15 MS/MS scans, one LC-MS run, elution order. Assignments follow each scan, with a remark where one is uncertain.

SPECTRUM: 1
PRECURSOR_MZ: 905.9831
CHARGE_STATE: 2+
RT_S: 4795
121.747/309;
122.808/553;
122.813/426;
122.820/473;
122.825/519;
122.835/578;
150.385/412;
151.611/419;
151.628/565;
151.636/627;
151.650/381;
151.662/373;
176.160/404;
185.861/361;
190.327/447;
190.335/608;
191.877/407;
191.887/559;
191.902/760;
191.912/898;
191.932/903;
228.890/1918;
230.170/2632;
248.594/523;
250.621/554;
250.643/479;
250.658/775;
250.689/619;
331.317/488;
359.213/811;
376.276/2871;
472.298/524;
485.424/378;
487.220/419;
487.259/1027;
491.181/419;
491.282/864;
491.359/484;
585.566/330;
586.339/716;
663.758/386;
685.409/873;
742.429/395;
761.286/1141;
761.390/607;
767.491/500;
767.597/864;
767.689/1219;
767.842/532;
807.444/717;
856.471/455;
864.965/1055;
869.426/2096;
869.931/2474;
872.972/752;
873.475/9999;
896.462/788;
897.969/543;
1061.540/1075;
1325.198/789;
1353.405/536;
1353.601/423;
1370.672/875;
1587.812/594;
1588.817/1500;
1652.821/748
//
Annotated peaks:
mz,ion
376.276,y1 +K[+229.1629]
807.444,y5
359.213,b1 +[+229.1629]-E
472.298,b2 +L
586.339,b3 +N
685.409,b4 +V
742.429,b5 +G
856.471,b6 +N
1061.540,y8-CH4SO
1370.672,b11-CH4SO
873.475,precursor-CH4SO++
896.462,precursor-H2O++
230.170,intact tag
Call: [+229.1629]-ELNVGNM[+15.9949]SQTDK[+229.1629] isolated at M+1
How sure: 0.85
Could also be: none

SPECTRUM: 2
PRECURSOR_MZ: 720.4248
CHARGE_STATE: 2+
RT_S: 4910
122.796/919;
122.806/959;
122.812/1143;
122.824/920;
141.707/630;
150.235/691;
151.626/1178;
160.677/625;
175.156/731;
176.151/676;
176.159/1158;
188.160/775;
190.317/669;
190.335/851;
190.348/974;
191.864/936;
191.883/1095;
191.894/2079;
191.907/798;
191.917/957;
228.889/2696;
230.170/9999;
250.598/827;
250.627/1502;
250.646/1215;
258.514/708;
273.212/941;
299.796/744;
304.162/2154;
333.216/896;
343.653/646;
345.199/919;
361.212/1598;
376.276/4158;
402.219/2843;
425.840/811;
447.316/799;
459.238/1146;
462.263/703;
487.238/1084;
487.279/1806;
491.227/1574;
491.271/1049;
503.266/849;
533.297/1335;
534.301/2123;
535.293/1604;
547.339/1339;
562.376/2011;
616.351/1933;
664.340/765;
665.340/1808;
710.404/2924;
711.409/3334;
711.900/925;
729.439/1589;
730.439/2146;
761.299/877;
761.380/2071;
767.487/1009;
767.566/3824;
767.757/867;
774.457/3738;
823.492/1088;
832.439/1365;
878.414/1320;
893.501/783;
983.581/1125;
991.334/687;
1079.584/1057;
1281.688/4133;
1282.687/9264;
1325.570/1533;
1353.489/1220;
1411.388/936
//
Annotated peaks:
mz,ion
376.276,y1 +K[+229.1629]
547.339,y4 +GGG
710.404,y5 +Y
823.492,y6 +I
402.219,b2 +[+229.1629]-GD
503.266,b3 +T
616.351,b4 +L
729.439,b5 +I
711.409,precursor-NH3++
230.170,intact tag
730.439,b5 M+1
Call: [+229.1629]-GDTLIYGGGK[+229.1629] isolated at M+1
How sure: 0.99
Could also be: none

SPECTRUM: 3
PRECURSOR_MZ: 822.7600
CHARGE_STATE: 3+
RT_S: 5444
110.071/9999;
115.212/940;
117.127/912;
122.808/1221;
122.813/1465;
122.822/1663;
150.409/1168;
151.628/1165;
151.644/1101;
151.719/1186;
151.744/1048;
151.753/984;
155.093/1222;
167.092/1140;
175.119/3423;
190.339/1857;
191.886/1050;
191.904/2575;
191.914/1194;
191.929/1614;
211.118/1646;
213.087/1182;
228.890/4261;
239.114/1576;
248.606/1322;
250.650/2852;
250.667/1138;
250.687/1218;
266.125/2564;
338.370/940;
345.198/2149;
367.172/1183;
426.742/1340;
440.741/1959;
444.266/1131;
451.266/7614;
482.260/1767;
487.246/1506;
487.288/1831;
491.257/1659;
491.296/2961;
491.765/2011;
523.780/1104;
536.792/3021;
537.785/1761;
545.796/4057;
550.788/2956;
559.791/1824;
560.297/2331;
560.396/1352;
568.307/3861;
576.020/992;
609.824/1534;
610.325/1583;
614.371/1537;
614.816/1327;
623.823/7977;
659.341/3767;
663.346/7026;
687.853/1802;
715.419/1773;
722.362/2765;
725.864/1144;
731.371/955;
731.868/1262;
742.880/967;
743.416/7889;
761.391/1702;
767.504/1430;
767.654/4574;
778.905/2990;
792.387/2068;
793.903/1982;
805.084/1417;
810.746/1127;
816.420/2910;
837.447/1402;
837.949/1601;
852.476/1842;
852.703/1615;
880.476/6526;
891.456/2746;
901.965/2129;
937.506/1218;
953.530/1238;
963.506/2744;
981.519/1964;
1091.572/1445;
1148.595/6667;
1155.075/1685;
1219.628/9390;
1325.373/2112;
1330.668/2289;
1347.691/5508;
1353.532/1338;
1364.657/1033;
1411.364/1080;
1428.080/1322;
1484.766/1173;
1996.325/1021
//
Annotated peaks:
mz,ion
175.119,y1 +R
451.266,y3 +YL
663.346,y5 +PD
792.387,y6 +E
891.456,y7 +V
1091.572,y9 +SL
1148.595,y10 +G
1219.628,y11 +A
610.325,y11++
1347.691,y12 +Q
1484.766,y13 +H
742.880,y13++
345.198,b1 +[+229.1629]-D
444.266,b2 +V
614.371,b4 +LG
743.416,b5 +E
880.476,b6 +H
440.741,b6++
981.519,b7 +T
559.791,b8++ +H
623.823,b9++ +Q
659.341,b10++ +A
687.853,b11++ +G
731.371,b12++ +S
837.447,b14++ +LV
901.965,b15++ +E
1330.668,y12-NH3
963.506,b7-H2O
482.260,b7-H2O++
550.788,b8-H2O++
614.816,b9-H2O++
722.362,b12-H2O++
778.905,b13-H2O++
715.419,a5
852.476,a6
953.530,a7
816.420,precursor-H2O+++
211.118,int HT-CO
213.087,int PD
239.114,int HT
266.125,int HQ
367.172,int THQ
110.071,imm(H)
560.297,b8++ M+1
731.868,b12++ M+1
837.949,b14++ M+1
Call: [+229.1629]-DVLGEHTHQAGSLVEPDYLR isolated at M+1
How sure: 0.99
Could also be: none

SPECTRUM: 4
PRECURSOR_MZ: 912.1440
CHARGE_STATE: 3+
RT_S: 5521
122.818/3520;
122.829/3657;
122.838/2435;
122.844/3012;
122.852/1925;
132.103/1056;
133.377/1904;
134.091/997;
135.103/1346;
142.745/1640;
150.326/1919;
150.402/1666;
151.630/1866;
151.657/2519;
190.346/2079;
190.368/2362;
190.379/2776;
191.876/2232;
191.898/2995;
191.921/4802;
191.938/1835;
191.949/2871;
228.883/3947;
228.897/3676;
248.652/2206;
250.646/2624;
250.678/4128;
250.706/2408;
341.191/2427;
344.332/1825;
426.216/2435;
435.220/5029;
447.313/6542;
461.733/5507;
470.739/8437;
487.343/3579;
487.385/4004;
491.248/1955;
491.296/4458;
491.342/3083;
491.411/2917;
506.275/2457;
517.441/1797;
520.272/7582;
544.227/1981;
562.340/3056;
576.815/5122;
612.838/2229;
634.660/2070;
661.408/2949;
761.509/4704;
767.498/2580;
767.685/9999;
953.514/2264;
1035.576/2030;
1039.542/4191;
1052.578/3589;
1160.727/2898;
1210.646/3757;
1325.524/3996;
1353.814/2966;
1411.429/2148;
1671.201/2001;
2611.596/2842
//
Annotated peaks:
mz,ion
447.313,y2 +AK[+229.1629]
562.340,y3 +D
661.408,y4 +V
953.514,y6 +EY
1052.578,y7 +V
1210.646,y9 +GT
435.220,b7++
470.739,b8++ +A
1039.542,b9 +V
520.272,b9++
576.815,b10++ +L
491.296,b3-H2O
426.216,b7-H2O++
461.733,b8-H2O++
491.248,int VEYV
Call: [+229.1629]-AAHDSGTAVLAN[+0.9840]NAGTVEYVDAK[+229.1629] isolated at M+1
How sure: 0.45
Could also be: [+229.1629]-AAHDSGTAVLANN[+0.9840]AGTVEYVDAK[+229.1629] isolated at M+1 - 0.35; [+229.1629]-AAHDSGTAVLANNAGTVEYVDAK[+229.1629] isolated at M+2 - 0.05

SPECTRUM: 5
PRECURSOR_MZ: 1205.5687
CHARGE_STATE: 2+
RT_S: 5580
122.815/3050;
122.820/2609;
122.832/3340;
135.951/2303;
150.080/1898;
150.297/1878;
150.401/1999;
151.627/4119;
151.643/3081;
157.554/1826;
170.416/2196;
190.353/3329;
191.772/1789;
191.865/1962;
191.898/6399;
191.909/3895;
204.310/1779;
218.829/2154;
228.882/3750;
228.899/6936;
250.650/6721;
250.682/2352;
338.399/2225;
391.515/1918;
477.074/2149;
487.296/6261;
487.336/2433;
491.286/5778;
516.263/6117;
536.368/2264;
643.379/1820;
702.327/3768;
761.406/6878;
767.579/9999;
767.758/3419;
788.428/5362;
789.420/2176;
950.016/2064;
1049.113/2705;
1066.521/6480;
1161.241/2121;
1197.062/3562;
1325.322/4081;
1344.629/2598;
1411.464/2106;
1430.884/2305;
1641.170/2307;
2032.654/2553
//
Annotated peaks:
mz,ion
788.428,y7
1066.521,y9 +YD
516.263,b3 +[+229.1629]-GND
702.327,b5 +AD
1344.629,b12
1197.062,precursor-NH3++
Call: [+229.1629]-GNDADGSQALAN[+0.9840]YDAATEQLR
How sure: 0.60
Could also be: none

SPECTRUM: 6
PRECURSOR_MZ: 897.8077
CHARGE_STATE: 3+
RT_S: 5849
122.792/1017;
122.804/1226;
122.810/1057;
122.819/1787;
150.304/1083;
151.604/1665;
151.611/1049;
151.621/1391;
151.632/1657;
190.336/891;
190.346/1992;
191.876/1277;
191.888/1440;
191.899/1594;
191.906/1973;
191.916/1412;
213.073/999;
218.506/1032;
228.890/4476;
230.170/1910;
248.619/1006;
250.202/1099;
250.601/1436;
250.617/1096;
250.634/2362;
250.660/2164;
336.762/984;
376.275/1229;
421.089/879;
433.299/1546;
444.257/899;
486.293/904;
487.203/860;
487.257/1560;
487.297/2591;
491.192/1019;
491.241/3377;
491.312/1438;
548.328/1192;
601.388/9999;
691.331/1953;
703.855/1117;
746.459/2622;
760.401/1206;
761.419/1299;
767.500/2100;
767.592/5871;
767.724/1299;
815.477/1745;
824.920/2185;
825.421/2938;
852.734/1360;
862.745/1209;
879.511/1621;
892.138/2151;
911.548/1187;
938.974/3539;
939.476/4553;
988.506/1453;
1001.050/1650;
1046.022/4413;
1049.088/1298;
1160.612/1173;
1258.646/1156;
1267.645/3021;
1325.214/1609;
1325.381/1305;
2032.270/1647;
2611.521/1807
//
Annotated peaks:
mz,ion
376.275,y1 +K[+229.1629]
601.388,y4 +GPA
815.477,y6 +VN[+0.9840]
1001.050,y14++
691.331,b4
703.855,b8++
760.401,b9++ +I
824.920,b10++ +E
938.974,b12++ +ID
988.506,b13++ +V
1046.022,b14++ +N[+0.9840]
892.138,precursor-NH3+++
230.170,intact tag
825.421,b10++ M+1
939.476,b12++ M+1
Call: [+229.1629]-MNTDEDK[+229.1629]NIEIDVN[+0.9840]GPAK[+229.1629]
How sure: 0.80
Could also be: none

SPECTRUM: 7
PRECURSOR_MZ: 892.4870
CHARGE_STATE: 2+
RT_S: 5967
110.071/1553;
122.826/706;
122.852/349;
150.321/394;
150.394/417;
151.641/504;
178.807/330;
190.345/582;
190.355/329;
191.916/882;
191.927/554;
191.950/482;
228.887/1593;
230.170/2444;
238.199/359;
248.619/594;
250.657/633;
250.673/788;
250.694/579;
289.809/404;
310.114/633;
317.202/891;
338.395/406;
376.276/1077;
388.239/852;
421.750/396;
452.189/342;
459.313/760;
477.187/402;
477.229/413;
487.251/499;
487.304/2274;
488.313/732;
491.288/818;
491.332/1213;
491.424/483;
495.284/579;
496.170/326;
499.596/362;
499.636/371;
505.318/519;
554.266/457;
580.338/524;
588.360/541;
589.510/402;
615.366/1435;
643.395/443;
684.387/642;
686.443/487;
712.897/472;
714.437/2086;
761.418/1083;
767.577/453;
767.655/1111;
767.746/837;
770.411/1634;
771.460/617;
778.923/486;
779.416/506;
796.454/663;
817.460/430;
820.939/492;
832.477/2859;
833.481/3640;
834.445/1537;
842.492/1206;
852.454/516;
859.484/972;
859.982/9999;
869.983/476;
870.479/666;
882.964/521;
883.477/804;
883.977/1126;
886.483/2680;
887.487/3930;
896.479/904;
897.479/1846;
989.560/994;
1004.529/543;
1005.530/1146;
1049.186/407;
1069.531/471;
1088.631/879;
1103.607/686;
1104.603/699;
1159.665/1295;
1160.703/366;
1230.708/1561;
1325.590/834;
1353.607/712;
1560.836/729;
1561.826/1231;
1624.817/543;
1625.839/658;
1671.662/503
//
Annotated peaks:
mz,ion
376.276,y1 +K[+229.1629]
505.318,y2 +E
896.479,y5 +PFM[+15.9949]
317.202,b1 +[+229.1629]-S
388.239,b2 +A
487.304,b3 +V
615.366,b4 +Q
714.437,b5 +V
771.460,b6 +G
886.483,b7 +D
588.360,y3-CH4SO
832.477,y5-CH4SO
1004.529,y7-CH4SO
459.313,a3
686.443,a5
859.484,precursor-CH4SO++
882.964,precursor-NH3++
230.170,intact tag
833.481,y5-CH4SO M+1
859.982,precursor-CH4SO++ M+1
887.487,b7 M+1
897.479,y5 M+1
1005.530,y7-CH4SO M+1
Call: [+229.1629]-SAVQVGDPFM[+15.9949]EK[+229.1629] isolated at M+2
How sure: 0.99
Could also be: none

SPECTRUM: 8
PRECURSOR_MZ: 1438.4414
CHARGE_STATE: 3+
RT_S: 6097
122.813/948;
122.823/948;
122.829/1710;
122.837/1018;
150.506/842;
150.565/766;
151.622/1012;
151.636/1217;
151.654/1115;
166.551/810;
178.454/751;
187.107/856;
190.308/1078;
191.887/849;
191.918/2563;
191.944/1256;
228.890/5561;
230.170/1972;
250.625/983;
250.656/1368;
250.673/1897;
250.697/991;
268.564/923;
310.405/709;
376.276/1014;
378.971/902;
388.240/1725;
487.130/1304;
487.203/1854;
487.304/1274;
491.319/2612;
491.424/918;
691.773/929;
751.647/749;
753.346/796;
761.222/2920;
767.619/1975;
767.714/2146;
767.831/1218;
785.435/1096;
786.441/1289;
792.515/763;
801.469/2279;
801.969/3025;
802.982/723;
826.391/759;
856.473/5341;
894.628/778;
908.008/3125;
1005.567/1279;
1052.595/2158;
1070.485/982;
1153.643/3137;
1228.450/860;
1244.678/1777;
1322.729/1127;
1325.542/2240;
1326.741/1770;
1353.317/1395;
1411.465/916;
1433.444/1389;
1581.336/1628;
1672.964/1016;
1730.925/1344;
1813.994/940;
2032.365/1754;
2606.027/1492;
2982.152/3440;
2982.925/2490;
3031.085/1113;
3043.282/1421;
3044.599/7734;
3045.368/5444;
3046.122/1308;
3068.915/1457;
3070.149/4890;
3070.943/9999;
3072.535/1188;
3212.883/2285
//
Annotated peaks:
mz,ion
376.276,y1 +K[+229.1629]
1244.678,y10
801.469,y11++ +K[+229.1629]
1813.994,y13 +PD
1005.567,y15++ +PV
388.240,b2 +[+229.1629]-AS
785.435,b7
856.473,b8 +A
1052.595,b10 +PV
1153.643,b11 +T
230.170,intact tag
801.969,y11++ M+1
Call: [+229.1629]-ASPAAASAPVTPAPEN[+0.9840]TAATPVTPVPDK[+229.1629]PQADEGTAVK[+229.1629]
How sure: 0.70
Could also be: [+229.1629]-ASPAAASAPVTPAPENTAATPVTPVPDK[+229.1629]PQADEGTAVK[+229.1629] isolated at M+1 - 0.20

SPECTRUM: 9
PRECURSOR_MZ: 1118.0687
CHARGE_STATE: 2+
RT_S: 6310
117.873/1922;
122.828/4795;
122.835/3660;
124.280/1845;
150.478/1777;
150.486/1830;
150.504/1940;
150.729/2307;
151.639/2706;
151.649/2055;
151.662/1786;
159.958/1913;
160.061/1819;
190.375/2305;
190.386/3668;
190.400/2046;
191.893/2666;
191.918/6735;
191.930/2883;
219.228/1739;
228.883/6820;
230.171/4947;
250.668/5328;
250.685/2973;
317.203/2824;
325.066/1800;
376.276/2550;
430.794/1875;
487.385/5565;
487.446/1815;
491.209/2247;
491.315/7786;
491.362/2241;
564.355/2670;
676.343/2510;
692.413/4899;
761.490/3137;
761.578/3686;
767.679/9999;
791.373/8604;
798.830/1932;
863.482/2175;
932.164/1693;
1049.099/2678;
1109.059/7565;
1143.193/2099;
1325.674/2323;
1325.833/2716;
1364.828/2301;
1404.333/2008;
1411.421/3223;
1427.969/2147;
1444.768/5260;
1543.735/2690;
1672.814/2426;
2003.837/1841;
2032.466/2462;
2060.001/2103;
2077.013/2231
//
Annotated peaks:
mz,ion
376.276,y1 +K[+229.1629]
564.355,y3 +ST
692.413,y4 +Q
863.482,y6 +GN
1444.768,y11
317.203,b1 +[+229.1629]-S
676.343,b5
791.373,b6 +N[+0.9840]
1543.735,b13
1109.059,precursor-H2O++
230.171,intact tag
Call: [+229.1629]-SSGTNN[+0.9840]SLSFFGNQSTK[+229.1629]
How sure: 0.70
Could also be: none

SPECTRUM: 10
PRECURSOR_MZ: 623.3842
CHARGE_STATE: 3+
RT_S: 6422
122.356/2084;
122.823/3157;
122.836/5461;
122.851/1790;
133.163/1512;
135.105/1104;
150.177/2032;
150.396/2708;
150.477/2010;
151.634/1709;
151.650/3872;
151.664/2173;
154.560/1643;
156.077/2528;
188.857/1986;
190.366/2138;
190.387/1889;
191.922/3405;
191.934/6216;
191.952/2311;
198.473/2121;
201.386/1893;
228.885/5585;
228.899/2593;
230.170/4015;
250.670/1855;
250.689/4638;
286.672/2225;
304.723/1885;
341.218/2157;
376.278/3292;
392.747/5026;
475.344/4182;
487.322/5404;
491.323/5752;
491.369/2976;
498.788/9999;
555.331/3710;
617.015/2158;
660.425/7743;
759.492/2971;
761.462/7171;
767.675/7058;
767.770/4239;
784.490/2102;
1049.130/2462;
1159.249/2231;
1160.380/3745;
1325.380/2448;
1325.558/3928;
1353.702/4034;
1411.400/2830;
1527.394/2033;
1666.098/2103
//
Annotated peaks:
mz,ion
376.278,y1 +K[+229.1629]
475.344,y2 +V
660.425,y4 +NA
759.492,y5 +V
286.672,b3++ +[+229.1629]-RAD
784.490,b5 +LV
392.747,b5++
498.788,b7++ +PN[+0.9840]
555.331,b8++ +L
230.170,intact tag
Call: [+229.1629]-RADLVPN[+0.9840]LVNAVK[+229.1629]
How sure: 0.90
Could also be: none

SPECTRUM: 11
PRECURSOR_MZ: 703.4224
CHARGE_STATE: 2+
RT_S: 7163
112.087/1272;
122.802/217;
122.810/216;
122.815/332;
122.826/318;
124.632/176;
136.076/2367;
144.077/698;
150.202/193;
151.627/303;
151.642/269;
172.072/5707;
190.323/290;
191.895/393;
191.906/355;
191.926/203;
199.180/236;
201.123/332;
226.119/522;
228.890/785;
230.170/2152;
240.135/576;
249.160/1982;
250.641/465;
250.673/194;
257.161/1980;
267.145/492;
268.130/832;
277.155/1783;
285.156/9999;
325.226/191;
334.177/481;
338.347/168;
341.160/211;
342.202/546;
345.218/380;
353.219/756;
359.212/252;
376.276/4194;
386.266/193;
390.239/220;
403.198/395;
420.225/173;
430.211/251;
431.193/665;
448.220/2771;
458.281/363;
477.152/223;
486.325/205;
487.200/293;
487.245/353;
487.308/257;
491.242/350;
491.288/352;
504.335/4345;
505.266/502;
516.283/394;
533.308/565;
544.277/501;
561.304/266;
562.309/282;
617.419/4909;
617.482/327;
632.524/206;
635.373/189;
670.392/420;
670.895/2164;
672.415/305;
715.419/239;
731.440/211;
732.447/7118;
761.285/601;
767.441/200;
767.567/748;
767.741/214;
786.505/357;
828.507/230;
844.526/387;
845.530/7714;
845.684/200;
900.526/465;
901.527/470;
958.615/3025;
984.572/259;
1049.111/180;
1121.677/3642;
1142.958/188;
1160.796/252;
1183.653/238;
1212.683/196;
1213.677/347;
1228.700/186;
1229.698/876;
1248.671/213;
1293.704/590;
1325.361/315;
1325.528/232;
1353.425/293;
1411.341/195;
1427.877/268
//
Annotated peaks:
mz,ion
376.276,y1 +K[+229.1629]
504.335,y2 +Q
617.419,y3 +L
732.447,y4 +D
845.530,y5 +I
958.615,y6 +I
1121.677,y7 +Y
172.072,b2 +NG
285.156,b3 +I
448.220,b4 +Y
561.304,b5 +I
486.325,y2-H2O
487.308,y2-NH3
715.419,y4-NH3
828.507,y5-NH3
267.145,b3-H2O
268.130,b3-NH3
430.211,b4-H2O
431.193,b4-NH3
544.277,b5-NH3
144.077,a2
257.161,a3
420.225,a4
533.308,a5
249.160,int IY-CO
277.155,int IY
334.177,int GIY
342.202,int IID
390.239,int IYI
505.266,int YIID
136.076,imm(Y)
230.170,intact tag
Call: NGIYIIDLQK[+229.1629]
How sure: 0.90
Could also be: none

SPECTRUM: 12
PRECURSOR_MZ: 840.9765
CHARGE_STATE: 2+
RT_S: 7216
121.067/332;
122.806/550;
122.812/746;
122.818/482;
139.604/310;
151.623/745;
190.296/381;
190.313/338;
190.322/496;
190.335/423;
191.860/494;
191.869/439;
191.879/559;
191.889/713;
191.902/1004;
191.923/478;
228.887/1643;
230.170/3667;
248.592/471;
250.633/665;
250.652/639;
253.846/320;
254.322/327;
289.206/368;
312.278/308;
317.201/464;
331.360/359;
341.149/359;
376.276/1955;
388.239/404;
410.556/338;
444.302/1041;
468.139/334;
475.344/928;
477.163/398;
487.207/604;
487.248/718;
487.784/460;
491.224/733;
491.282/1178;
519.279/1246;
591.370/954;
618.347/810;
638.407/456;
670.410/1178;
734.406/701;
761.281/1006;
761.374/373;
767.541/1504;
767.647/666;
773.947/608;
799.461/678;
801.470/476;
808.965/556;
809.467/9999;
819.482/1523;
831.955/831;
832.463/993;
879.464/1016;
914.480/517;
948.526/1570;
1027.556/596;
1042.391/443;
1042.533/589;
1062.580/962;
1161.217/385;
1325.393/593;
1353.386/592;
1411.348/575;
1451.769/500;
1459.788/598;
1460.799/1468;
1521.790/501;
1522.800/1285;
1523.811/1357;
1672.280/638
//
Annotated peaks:
mz,ion
376.276,y1 +K[+229.1629]
475.344,y2 +V
638.407,y3 +Y
801.470,y4 +Y
1062.580,y6 +FN
317.201,b1 +[+229.1629]-S
388.239,b2 +A
519.279,b3 +M
618.347,b4 +V
879.464,b6 +FN
289.206,a1
491.282,a3
831.955,precursor-NH3++
230.170,intact tag
832.463,precursor-NH3++ M+1
Call: [+229.1629]-SAMVFNYYVK[+229.1629] isolated at M+1
How sure: 0.90
Could also be: none

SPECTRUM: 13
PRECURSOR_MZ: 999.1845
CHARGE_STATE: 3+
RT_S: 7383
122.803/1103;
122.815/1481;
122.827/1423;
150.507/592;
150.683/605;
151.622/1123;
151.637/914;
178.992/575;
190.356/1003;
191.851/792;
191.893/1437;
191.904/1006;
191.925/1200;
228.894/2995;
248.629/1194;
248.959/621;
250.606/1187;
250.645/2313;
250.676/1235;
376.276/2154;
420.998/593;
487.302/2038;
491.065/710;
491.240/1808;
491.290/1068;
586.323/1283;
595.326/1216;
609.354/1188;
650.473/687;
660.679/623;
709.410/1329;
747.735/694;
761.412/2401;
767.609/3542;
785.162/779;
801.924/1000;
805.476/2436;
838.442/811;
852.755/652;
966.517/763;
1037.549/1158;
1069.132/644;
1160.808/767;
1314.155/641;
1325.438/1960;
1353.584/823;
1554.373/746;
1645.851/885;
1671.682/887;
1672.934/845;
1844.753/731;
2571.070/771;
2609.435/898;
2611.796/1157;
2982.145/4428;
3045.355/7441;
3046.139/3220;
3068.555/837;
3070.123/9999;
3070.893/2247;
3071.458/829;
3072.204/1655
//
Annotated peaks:
mz,ion
376.276,y1 +K[+229.1629]
709.410,y4 +FAD
838.442,y5 +E
966.517,y6 +Q
1037.549,y7 +A
609.354,b3 +[+229.1629]-LHE
805.476,b5 +PV
595.326,b9++
801.924,b13++
586.323,b9-H2O++
Call: [+229.1629]-LHEPVPESAIANN[+0.9840]VQEAQEFADK[+229.1629]
How sure: 0.45
Could also be: [+229.1629]-LHEPVPESAIAN[+0.9840]NVQEAQEFADK[+229.1629] - 0.40

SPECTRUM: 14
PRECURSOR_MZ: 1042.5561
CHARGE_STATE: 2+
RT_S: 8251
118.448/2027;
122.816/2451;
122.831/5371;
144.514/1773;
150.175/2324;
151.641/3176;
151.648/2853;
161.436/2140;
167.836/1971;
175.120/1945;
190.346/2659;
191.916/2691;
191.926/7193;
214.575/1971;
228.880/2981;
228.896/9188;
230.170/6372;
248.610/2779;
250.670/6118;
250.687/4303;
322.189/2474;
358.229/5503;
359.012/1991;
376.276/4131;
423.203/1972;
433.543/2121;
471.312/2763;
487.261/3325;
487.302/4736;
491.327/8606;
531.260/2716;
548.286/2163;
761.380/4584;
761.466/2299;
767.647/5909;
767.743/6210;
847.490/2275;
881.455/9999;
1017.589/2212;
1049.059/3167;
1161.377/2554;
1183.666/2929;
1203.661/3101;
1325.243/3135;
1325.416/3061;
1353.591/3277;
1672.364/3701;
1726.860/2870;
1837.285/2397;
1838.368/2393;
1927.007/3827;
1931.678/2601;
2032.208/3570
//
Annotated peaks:
mz,ion
175.120,y1 +R
322.189,y2 +F
548.286,y4 +PE
881.455,y7 +GYI
358.229,b1 +[+229.1629]-Q
471.312,b2 +I
847.490,b5 +FTQ
1017.589,b7 +AV
1203.661,b9 +AN[+0.9840]
531.260,y4-NH3
230.170,intact tag
Call: [+229.1629]-QIFTQAVAN[+0.9840]GYIPEFR
How sure: 0.90
Could also be: none

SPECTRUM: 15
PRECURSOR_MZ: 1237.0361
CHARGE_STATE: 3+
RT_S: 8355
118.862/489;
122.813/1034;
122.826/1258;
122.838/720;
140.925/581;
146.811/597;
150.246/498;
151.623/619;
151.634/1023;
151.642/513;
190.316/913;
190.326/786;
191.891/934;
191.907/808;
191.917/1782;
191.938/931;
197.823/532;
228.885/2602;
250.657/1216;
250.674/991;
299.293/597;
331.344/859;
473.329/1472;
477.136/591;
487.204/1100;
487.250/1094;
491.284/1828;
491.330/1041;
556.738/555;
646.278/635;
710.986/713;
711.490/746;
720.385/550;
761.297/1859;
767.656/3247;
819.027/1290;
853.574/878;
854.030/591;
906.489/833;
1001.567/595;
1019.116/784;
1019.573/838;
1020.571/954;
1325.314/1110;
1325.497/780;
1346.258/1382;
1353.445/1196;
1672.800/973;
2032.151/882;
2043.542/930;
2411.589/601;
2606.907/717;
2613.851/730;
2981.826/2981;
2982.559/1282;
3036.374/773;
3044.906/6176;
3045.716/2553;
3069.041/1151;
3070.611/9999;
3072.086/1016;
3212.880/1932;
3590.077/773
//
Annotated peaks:
mz,ion
473.329,y2 +PK[+229.1629]
853.574,y6
710.986,y9++ +PIK[+229.1629]
819.027,y11++ +SE
720.385,b5
906.489,b7 +VS
1019.573,b8 +I
1001.567,b8-H2O
711.490,y9++ M+1
1020.571,b8 M+1
Call: [+229.1629]-QGASFVSIPQDVTDSPVNSEPIK[+229.1629]PLVAPK[+229.1629] isolated at M+1
How sure: 0.80
Could also be: [+229.1629]-QGASFVSIPQDVTDSPVN[+0.9840]SEPIK[+229.1629]PLVAPK[+229.1629] - 0.10

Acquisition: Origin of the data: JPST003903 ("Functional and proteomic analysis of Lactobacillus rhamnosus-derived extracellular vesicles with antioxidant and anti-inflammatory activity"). Organism(s): Lacticaseibacillus rhamnosus. The study compares the proteomes of naturally secreted extracellular vesicles (EVs) and artificially generated cell-derived vesicles (CDVs) from a water kefir isolate of Lactobacillus rhamnosus. The vesicle types were also compared in antioxidant and anti-inflammatory cell assays. Six samples were TMT 6-plex labelled and pooled into one LC-MS/MS run. Sample details: strain: BS-Pro-8 (KCTC 15876BP); material: bacterial vesicles (extracellular vesicles and cell-derived vesicles, pooled); method: TMT 6-plex, nano-LC C18, Orbitrap Exploris 480; tmt channels: extracellular vesicles and cell-derived vesicles. Proteolytic enzyme: trypsin. Note that fragmentation was by HCD.